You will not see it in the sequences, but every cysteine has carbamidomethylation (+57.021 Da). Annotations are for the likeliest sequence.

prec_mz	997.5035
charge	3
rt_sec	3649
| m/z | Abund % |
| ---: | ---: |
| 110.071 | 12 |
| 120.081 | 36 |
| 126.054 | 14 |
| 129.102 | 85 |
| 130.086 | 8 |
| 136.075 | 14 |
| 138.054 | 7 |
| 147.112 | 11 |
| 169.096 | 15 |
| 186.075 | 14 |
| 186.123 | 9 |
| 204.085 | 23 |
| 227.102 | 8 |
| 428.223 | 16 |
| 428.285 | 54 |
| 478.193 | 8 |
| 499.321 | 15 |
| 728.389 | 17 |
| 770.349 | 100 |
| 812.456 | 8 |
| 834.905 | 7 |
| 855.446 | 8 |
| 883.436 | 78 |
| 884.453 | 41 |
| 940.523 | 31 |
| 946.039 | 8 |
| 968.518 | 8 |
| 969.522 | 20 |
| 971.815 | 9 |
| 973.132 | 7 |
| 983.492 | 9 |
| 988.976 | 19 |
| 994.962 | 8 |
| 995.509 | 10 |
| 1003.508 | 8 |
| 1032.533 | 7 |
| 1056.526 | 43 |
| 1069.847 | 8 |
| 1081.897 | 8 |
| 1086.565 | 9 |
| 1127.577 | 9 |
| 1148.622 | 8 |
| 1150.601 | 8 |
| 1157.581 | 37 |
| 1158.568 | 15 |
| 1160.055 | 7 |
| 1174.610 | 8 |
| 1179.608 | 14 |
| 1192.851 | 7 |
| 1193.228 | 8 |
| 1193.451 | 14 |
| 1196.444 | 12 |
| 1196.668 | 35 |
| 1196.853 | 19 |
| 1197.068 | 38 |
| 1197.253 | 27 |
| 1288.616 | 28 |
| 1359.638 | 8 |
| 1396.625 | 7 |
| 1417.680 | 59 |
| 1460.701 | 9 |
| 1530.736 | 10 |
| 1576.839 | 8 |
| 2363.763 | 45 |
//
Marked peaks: 120.08 = immonium F | 129.10 = y1-H2O+ | 130.09 = y1-NH3+ | 147.11 = y1+ | 428.29 = y4+ | 478.19 = int. SFNE | 499.32 = y5+ | 728.39 = y7+ | 812.46 = b7+ | 940.52 = b8+ | 1056.53 = y11+ | 1157.58 = y12+ | 1174.61 = b10+ | 1288.62 = y13+ | 1359.64 = y14+ | 1417.68 = b12+ | 1460.70 = y15+
Putative peptide: SRIVENLQSFNEITAMTGDGVNDAPALK
Estimated probability: 0.90
Monoisotopic mass: 2989.4815 Da | Error: +2.4 ppm | Share of listed intensity explained: 37% | Bond coverage: 13 of 27 | Protein match: Sarcoplasmic/endoplasmic reticulum calcium ATPase 3 (Atp2a3, Q64518) | Location: 685-712 | Protein's organism: Mus musculus | Residues whose order the peaks leave open: S1-L7, S9-F10, N11-E12, G18-V21, N22-D23, P25-L27

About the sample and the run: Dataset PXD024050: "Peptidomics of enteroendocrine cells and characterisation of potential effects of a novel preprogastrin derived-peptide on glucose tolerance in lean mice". Organism: Mus musculus. The sample was digested using trypsin. The instrument in this experiment was Q Exactive.